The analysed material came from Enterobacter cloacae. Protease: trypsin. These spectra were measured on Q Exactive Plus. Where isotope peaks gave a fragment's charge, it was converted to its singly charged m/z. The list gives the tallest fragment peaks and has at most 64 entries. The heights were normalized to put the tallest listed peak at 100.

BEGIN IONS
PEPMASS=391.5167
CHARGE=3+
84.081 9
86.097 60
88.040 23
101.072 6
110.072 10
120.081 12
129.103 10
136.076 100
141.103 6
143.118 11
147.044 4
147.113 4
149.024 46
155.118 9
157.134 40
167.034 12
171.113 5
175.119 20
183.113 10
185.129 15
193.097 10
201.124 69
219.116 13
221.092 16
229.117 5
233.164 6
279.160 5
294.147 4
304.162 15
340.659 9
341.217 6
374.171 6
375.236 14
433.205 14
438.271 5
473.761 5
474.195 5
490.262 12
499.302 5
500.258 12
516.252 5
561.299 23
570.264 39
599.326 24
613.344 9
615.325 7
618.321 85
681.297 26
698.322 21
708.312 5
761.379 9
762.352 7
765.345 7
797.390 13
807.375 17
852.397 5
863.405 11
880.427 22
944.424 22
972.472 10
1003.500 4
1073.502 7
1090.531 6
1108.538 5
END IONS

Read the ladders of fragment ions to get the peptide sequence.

The precursor sits at m/z 391.5167 with charge 3+, so the neutral mass is 1171.528 Da.

From the C-terminus, the y series, with water plus one proton (19.018) as its origin:
y1 175.119: +156.101 = R
y2 304.162: +129.043 = E
y3 433.205: +129.043 = E
y4 570.264: +137.059 = H
y5 698.322: +128.058 = Q
y6 797.390: +99.068 = V
y7 944.424: +147.034 = M(+15.99)
From the final y ion to the whole peptide (MH+): 228.11 = perhaps D + L/I, or E + V, or M + P (order unknown)

Sequence with mass gaps: [gap 228.11]M(ox)VQHEER.

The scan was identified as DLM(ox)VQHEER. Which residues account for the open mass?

The gap of 228.11 is DL, calculated 228.111.
Peptide mass: 1171.529 Da (calculated).

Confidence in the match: 99%
Labelled peaks: a2 = 201.124 | imm L/I = 86.097 | y4 = 570.264 | y5-NH3 = 681.297 | a1 = 88.040 | y7-CH4SO = 880.427 | y7 = 944.424 | y5 = 698.322 | y1 = 175.119 | y2 = 304.162 | y3 = 433.205 | y6 = 797.390 | imm H = 110.072 | y5-H2O++ = 340.659 | imm Q = 101.072 | b2 = 229.117